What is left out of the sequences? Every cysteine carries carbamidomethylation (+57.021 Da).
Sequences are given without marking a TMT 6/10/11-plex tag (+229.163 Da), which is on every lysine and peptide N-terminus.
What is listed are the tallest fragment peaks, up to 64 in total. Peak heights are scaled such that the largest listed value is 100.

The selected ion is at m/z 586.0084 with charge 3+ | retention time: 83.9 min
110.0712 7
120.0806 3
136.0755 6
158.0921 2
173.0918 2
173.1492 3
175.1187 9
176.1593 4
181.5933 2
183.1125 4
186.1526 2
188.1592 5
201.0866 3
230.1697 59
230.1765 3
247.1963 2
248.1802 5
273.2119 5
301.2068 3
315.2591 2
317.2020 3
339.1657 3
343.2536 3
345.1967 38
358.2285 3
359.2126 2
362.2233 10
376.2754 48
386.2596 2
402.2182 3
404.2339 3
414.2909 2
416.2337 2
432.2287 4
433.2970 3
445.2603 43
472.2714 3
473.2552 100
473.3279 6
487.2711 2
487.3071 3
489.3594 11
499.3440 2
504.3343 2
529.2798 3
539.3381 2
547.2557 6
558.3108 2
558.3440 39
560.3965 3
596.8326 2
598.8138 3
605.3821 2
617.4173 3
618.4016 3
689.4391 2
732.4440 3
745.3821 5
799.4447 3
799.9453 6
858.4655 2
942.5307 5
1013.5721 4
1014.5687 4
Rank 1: SDDKYEALK 0.99
Elemental formula: C70[13C]12H133N14[15N]3O24
Calculated mass: 1755.0023 Da
Precursor mass error: +0.6 ppm
Share of listed intensity explained: 28%
Backbone bonds with an ion: 7 of 8
Neutral mass: 1755.003 Da
Interpreted peaks: immonium Y = 136.0755; whole tag = 230.1697; b1 = 317.2020; y1 = 376.2754; a2 = 404.2339; b2 = 432.2287; y2 = 489.3594; b3 = 547.2557; y3 = 560.3965; b6++ = 598.8138; y6++ = 605.3821; y4 = 689.4391

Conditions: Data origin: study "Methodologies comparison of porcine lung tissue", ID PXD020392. The sample under study is from Sus scrofa domesticus. Conditions of this sample: material: lung tissue; tmt mix: control and hydrogen sulfide inhalation lung samples; fraction: fraction 4. The protease here was trypsin. Run on Orbitrap Fusion Lumos, fragmented with HCD.